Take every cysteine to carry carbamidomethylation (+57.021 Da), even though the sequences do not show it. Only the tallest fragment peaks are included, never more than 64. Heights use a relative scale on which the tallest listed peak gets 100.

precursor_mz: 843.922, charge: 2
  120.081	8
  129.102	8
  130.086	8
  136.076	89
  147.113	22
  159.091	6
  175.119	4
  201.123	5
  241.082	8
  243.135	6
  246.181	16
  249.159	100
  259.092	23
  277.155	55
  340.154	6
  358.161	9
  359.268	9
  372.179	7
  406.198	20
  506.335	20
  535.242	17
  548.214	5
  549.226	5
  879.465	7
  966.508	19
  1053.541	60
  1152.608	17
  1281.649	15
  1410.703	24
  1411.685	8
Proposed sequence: YLEEVSSCNVFIVK, probability 99%
Mods: only the fixed ones
Bond coverage: 9 of 13
Precursor neutral mass: 1685.829 Da
Fragment annotation:
imm(F): 120.081
y1-H2O+: 129.102
y1-NH3+: 130.086
imm(Y): 136.076
y1+: 147.113
int. EE-H2O: 241.082
int. LE: 243.135
y2+: 246.181
a2+: 249.159
int. EE: 259.092
b2+: 277.155
int. EEV: 358.161
y3+: 359.268
int. LEE: 372.179
b3+: 406.198
y4+: 506.335
b4+: 535.242
y8+: 966.508
y9+: 1053.541
y10+: 1152.608
y11+: 1281.649
y12+: 1410.703

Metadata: The sample was prepared from Solanum lycopersicum. Sample conditions: strain: Micro-Tom; material: stamens from 10 mm floral buds. Digestion: trypsin. Spectra were acquired on Q Exactive.